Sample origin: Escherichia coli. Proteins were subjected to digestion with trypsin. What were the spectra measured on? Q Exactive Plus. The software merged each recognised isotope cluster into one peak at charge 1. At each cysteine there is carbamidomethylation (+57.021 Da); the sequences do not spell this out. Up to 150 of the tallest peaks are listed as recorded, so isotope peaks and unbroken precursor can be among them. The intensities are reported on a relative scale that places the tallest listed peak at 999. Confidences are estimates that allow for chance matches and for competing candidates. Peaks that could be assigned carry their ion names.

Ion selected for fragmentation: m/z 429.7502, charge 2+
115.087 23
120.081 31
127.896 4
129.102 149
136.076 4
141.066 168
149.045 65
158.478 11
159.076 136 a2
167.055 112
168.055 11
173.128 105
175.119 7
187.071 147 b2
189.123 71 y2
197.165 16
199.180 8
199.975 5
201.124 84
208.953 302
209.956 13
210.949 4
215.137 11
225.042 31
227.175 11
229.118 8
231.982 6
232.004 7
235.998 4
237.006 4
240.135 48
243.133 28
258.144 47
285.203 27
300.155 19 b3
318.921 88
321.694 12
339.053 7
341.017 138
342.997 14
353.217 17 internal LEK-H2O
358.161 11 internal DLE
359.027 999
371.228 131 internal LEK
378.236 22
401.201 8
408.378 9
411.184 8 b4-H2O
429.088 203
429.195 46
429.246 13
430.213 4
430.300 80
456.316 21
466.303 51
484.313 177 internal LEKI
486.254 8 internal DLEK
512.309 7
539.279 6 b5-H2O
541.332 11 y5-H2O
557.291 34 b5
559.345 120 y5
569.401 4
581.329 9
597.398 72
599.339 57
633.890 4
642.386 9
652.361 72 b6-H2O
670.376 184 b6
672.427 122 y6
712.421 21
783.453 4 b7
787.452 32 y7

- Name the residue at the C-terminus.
  Glycine, i.e. G.

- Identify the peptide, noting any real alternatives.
  ADLEKILG, confident, 98%

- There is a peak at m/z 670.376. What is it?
  The signal at m/z 670.376 corresponds to b6, namely the first 6 residues (ADLEKI), charge 1+.

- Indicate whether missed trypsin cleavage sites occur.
  Yes: after K5 (1 in all).

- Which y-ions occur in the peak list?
  y2, y5, y6 and y7.

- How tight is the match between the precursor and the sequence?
  Error 0.0 ppm vs. calculated m/z 429.7502.